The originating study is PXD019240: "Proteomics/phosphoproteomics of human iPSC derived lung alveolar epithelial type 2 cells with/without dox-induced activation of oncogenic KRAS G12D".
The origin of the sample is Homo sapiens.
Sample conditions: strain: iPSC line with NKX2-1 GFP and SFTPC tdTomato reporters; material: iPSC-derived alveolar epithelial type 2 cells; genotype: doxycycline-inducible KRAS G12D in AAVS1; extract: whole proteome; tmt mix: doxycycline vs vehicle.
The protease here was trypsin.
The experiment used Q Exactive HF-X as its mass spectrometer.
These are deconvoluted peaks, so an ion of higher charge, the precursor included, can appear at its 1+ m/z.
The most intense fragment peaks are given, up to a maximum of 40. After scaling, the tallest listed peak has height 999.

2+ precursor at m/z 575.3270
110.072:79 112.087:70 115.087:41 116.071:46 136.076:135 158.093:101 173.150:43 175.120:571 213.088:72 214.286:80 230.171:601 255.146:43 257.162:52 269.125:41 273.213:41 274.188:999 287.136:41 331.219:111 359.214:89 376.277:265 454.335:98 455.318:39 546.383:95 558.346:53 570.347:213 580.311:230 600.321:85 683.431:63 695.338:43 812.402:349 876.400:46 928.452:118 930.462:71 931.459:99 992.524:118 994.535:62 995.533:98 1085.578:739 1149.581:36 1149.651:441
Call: K(tmt)PDIYER (confidence 40%)
Ions assigned: 112.087 [imm(R-NH3)], 136.076 [imm(Y)], 158.093 [y1-NH3], 175.120 [y1], 230.171 [whole tag], 287.136 [y2-NH3], 455.318 [b2], 570.347 [b3], 580.311 [y4], 683.431 [b4], 695.338 [y5], 1149.651 [prec]